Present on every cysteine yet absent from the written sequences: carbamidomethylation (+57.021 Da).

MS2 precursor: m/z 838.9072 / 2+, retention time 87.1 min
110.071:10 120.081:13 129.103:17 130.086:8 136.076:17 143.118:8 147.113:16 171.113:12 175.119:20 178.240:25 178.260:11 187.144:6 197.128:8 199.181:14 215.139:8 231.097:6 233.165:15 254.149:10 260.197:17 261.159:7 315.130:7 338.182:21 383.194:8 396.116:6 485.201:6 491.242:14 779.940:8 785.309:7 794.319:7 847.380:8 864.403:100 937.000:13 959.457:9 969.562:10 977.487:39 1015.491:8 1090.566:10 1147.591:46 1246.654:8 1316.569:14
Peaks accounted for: 175.12 -> y1 +R, 491.24 -> y4 +GQM, 864.40 -> y7 +PFE, 977.49 -> y8 +L, 1090.57 -> y9 +L, 1147.59 -> y10 +G, 1246.65 -> y11 +V, 847.38 -> y7-NH3, 143.12 -> GL-CO internal, 171.11 -> GL internal, 315.13 -> EGQ internal, 120.08 -> immonium F
Proposed sequence: SGNDGVGLLPFEGQMR
Reliability: 90%
Close rivals: none
Mods: none
Theoretical neutral mass: 1675.7988 Da
Explained intensity: 48%
Cleavages seen: 7 of 15
Observed mass: 1675.800 Da
Residues the ladder does not order: S1-G5, P10-E12, G13-M15

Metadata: Taxon: Moorella thermoacetica ATCC 39073. Conditions of this sample: strain: ATCC 39073. The proteins underwent trypsin digestion. Measured on Orbitrap Fusion Lumos (HCD).